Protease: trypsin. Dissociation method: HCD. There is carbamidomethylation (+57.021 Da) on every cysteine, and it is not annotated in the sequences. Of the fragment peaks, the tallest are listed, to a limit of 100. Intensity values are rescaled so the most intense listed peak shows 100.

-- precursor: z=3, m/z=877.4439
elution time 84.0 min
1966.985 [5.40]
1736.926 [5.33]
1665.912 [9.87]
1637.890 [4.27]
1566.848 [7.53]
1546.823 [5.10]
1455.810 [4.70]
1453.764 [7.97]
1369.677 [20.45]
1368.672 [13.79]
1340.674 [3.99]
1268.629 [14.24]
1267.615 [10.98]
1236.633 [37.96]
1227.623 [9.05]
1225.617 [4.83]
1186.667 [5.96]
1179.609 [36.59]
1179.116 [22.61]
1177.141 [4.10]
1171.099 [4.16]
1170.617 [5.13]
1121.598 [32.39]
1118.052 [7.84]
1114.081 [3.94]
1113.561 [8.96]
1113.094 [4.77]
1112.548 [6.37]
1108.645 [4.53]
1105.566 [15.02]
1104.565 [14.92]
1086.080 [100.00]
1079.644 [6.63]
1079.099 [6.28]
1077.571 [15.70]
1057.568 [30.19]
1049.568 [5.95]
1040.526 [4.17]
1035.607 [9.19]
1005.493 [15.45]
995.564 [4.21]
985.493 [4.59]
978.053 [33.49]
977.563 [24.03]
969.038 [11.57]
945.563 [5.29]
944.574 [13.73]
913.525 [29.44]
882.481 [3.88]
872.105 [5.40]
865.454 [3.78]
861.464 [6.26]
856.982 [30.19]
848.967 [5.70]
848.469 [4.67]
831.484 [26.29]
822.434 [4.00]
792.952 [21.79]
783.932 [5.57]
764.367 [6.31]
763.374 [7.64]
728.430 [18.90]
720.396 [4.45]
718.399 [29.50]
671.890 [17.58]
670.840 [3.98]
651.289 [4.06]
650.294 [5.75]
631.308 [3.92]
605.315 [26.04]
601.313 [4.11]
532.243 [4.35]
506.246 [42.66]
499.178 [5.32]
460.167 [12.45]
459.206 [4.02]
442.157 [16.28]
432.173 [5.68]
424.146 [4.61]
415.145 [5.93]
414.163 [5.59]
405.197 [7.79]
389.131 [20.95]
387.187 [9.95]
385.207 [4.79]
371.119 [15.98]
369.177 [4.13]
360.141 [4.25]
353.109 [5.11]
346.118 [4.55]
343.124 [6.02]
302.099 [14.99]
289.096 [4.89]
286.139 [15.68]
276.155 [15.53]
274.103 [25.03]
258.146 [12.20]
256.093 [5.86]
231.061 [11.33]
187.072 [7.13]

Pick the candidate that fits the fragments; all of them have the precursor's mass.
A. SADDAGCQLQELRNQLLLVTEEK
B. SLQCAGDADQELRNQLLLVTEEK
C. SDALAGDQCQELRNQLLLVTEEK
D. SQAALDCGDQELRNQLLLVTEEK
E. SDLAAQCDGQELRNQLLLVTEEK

A; SADDAGCQLQELRNQLLLVTEEK.

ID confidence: confident
Ions assigned:
276.155 → y(2)
405.197 → y(3)
506.246 → y(4)
605.315 → y(5)
718.399 → y(6)
831.484 → y(7)
944.574 → y(8)
1186.667 → y(10)
671.890 → y(11)++
728.430 → y(12)++
792.952 → y(13)++
856.982 → y(14)++
913.525 → y(15)++
1057.568 → y(17)++
1086.080 → y(18)++
1121.598 → y(19)++
1179.116 → y(20)++
1236.633 → y(21)++
274.103 → b(3)
389.131 → b(4)
460.167 → b(5)
1113.561 → b(20)++
258.146 → y(2)-H2O
387.187 → y(3)-H2O
848.469 → y(14)-NH3++
969.038 → y(16)-NH3++
1077.571 → y(18)-NH3++
1113.094 → y(19)-NH3++
1227.623 → y(21)-H2O++
256.093 → b(3)-H2O
371.119 → b(4)-H2O
442.157 → b(5)-H2O
499.178 → b(6)-H2O
1104.565 → b(20)-H2O++
432.173 → a(5)
187.072 → internal-AD
231.061 → internal-DD
289.096 → internal-CQ
302.099 → internal-ADD
346.118 → internal-GCQ
360.141 → internal-TEE
459.206 → internal-VTEE
848.967 → y(14)-NH3++ 13C
1179.609 → y(20)++ 13C